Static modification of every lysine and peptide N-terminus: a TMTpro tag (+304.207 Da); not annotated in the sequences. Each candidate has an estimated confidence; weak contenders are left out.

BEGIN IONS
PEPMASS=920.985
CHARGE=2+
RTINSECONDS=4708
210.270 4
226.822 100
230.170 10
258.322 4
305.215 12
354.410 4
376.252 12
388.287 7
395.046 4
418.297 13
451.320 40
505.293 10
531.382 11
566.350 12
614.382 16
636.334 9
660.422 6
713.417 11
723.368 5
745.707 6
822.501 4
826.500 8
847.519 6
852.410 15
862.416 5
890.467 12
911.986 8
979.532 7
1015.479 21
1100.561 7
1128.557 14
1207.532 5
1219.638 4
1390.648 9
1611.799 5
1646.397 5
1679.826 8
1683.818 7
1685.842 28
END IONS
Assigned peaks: y1 +K (451.320), y2 +D (566.350), y3 +F (713.417), y4 +L (826.500), b1 +A (376.252), b2 +E (505.293), b3 +M (636.334), b4 +S (723.368), b5 +E (852.410), b6 +Y (1015.479), b7 +L (1128.557), b9 +FD (1390.648), a7 (1100.561), prec-H2O^2+ (911.986), cleaved tag (305.215)
Candidate: AEMSEYLFDK
Est. probability: 0.99
Next best: nothing close
Modifications: only the fixed ones | Monoisotopic mass: 1839.9574 Da | Intensity explained: 41% | Cleavages seen: 9 of 9 | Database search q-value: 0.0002 | Neutral mass: 1839.955 Da | Order taken from the database: none

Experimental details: The proteins underwent trypsin digestion. Note that the instrument was Orbitrap Fusion Lumos.